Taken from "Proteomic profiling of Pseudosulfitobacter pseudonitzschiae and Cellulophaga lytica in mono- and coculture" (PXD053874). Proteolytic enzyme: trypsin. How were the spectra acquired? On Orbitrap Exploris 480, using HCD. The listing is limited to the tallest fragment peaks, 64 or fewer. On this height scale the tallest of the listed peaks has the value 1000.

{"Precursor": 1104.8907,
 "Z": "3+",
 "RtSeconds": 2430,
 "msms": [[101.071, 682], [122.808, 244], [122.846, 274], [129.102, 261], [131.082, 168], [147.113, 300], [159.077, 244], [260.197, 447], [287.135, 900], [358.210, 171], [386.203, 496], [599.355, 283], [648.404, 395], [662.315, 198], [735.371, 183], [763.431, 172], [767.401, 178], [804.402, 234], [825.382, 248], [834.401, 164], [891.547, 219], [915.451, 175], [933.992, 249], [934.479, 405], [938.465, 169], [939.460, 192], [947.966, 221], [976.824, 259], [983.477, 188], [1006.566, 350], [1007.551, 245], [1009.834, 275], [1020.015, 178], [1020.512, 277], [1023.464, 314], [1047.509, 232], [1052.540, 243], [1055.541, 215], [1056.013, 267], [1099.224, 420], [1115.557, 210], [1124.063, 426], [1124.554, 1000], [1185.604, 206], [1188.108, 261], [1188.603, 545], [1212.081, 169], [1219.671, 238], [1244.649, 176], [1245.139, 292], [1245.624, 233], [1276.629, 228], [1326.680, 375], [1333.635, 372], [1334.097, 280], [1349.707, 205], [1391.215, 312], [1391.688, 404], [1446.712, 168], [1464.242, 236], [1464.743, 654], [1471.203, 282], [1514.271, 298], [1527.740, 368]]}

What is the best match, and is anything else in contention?
SAQVFEYLKHAGDYGLNAENVDKDFGAIIK (high)

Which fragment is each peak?
mz,ion
287.14,b3
101.07,immonium Q
1464.74,y26(2+) M+1
1188.60,y22(2+) M+1
386.20,b4
260.20,y2
1124.06,y21(2+)
1099.22,precursor-NH3(3+)
648.40,y6
1006.57,y9
147.11,y1
1020.51,y19(2+) M+1
129.10,y1-H2O
1188.11,y22(2+)
933.99,y17(2+)
825.38,b7
159.08,b2
1219.67,y11
1464.24,y26(2+)
1047.51,b19(2+)
891.55,y8
1055.54,y20(2+)
1115.56,y21-NH3(2+)
1185.60,b10-H2O
662.32,b6
767.40,y14(2+)
1020.02,y19(2+)
1244.65,y23(2+)
763.43,y7
358.21,a4
938.47,b8
1446.71,b13
131.08,a2

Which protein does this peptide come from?
Dihydrolipoyl dehydrogenase (Celly_0193, F0RGK3, Cellulophaga lytica), residues 55 to 84.

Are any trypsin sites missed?
Yes; the enzyme missed 2, after K9 and K23.

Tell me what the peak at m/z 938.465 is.
Ion b8 is the peak at m/z 938.465: the first 8 residues (SAQVFEYL), charge 1+.